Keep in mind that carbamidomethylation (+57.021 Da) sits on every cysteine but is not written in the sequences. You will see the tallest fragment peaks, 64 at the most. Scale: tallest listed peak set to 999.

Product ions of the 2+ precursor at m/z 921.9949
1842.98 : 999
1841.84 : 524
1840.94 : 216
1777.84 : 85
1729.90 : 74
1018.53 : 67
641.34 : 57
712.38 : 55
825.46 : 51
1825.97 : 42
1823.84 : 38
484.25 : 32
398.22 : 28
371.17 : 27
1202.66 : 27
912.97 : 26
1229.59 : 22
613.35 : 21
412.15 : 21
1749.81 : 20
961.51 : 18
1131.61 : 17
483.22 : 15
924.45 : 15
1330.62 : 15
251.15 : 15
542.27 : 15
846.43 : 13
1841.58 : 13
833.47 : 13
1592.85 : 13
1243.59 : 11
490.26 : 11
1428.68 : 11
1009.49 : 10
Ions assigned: 961.51 is y8; 1018.53 is y9 +G; 1131.61 is y10 +L; 1202.66 is y11 +A; 1592.85 is y15; 1729.90 is y16 +H; 251.15 is b2 +IH; 398.22 is b3 +F; 542.27 is b5 +SG; 641.34 is b6 +V; 712.38 is b7 +A; 825.46 is b8 +L; 613.35 is a6; 1842.98 is parent
Top hit: IHFSGVALGEACTIVLR, almost certain
Modified residues: only the fixed ones
Elemental formula: C82H135N23O23S
Error: -3.8 ppm
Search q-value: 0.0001
Peptide ends: one end was not made by the enzyme

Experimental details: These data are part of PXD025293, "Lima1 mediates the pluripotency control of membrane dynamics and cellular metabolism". Sample from Mus musculus. Recorded for this sample: treatment: proximity-dependent biotinylation of Lima1 interactors; extract: anti-biotin antibody enrichment of biotinylated peptides. Enzyme used for proteolysis: trypsin. Spectra from timsTOF Pro. Peaks come from MaxQuant's processed lists, in which most multiply charged fragments are given as 1+.